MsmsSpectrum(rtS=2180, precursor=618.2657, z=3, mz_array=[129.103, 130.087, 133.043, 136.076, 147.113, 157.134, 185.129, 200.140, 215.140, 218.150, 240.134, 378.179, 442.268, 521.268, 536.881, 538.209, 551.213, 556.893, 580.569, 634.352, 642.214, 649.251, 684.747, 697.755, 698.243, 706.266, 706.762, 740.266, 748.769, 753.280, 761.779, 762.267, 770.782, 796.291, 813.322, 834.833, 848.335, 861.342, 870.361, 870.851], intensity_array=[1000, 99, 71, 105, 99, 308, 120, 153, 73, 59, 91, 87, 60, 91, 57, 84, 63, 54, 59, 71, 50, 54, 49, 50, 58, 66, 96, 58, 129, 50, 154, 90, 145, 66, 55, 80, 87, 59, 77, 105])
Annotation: {"147.113": "y1", "218.150": "y2", "378.179": "y3", "538.209": "y4", "706.266": "y11++", "770.782": "y12++", "834.833": "y13++", "556.893": "y13+++", "870.361": "y14++", "580.569": "y14+++", "185.129": "b2", "442.268": "b4", "129.103": "y1-H2O", "130.087": "y1-NH3", "200.140": "y2-H2O", "649.251": "y5-H2O", "551.213": "y9-H2O++", "697.755": "y11-NH3++", "761.779": "y12-H2O++", "762.267": "y12-NH3++", "861.342": "y14-H2O++", "157.134": "a2", "215.140": "int TL", "133.043": "imm(C(cam))", "136.076": "imm(Y)", "706.762": "y11++ isotope"}
Shortlist:
  LAKEYEATLEEC(+57.02)C(+57.02)AK + a calcium ion in place of two protons (+37.947 Da) (site open) (0.90)
Protein match: Albumin (ALB, P02769); Residues: 372-386; Species: Bos taurus; Neutral mass: 1851.775 Da

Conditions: Species of origin: Bos taurus. Sample conditions: material: commercial serum albumin preparation; commercial source: VWR; extract: reduced, carbamidomethylated, trypsin digest. Peptides were produced with trypsin as the protease. MS2 spectra: HCD, acquired on Q Exactive.